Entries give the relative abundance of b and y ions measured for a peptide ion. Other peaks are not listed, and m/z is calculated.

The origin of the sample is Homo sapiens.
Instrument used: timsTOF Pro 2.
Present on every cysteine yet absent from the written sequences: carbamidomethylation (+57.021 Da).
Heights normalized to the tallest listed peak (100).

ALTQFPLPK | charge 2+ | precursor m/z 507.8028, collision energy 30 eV
244.166 100 y(2)
357.250 46 y(3)
414.235 30 b(4)
454.302 55 y(4)
601.371 59 y(5)
729.429 24 y(6)
830.477 45 y(7)
943.561 31 y(8)

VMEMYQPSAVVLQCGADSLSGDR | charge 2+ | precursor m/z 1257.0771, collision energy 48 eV
360.159 78 b(3)
634.315 68 y(6)
654.263 57 b(5)
782.321 69 b(6)
1136.511 57 b(10)
1235.580 45 b(11)
1278.574 100 y(12)

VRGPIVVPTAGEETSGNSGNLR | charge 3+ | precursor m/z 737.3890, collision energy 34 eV
459.267 35 y(4)
460.290 57 b(9)++
517.747 18 y(10)++
523.335 27 b(5)
524.319 44 b(11)++
546.299 28 y(5)
622.404 80 b(6)
646.297 15 y(13)++
653.362 24 b(13)++
660.342 36 y(6)
717.364 36 y(7)
721.472 100 b(7)
745.348 45 y(15)++
775.912 40 b(16)++
794.882 46 y(16)++
804.396 39 y(8)
844.416 34 y(17)++
876.450 33 b(18)++
904.961 35 b(19)++
905.444 43 y(9)
919.572 24 b(9)
990.609 25 b(10)
1034.486 14 y(10)
1047.631 30 b(11)
1163.529 28 y(11)
1176.674 37 b(12)
1220.550 16 y(12)

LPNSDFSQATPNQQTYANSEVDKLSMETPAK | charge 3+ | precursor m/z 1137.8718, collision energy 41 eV
315.203 100 y(3)
527.246 32 b(5)
763.365 23 y(7)
1061.490 37 b(10)
1176.063 46 y(21)++